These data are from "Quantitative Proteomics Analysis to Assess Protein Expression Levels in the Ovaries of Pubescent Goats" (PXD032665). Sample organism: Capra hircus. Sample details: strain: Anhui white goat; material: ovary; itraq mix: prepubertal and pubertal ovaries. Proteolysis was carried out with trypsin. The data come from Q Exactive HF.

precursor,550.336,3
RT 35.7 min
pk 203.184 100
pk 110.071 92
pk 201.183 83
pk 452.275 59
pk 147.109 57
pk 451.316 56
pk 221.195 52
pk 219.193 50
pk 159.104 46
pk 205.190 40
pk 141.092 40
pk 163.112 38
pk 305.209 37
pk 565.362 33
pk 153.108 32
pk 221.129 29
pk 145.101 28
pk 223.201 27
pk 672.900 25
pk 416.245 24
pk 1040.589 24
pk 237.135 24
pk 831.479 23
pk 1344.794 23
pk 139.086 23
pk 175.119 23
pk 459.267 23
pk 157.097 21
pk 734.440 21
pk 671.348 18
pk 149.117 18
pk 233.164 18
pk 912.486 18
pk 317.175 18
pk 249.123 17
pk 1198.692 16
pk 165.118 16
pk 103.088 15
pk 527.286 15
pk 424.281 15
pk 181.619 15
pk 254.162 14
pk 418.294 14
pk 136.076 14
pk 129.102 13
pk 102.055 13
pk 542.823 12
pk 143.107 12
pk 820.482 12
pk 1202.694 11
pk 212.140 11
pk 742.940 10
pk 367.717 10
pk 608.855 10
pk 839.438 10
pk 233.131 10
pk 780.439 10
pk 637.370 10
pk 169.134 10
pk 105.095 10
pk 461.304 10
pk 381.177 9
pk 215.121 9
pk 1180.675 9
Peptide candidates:
#1 (+304.21)-FLPRPPGEK(+304.21) (high, 99%)
Mods: an iTRAQ 8-plex tag on the N-terminus and an iTRAQ 8-plex tag on K9
Calculated mass: 1647.9922 Da
Bonds covered: 6 of 8
Neutral mass: 1647.986 Da
Ions assigned: b1 at 452.275, y1 at 451.316, intact tag at 305.209, b2 at 565.362, y5(2+) at 416.245, y5 at 831.479, y4 at 734.440, b8 at 1198.692, a1 at 424.281, imm. E at 102.055, y7(2+) at 542.823, y4(2+) at 367.717, y3 at 637.370, b8-H2O at 1180.675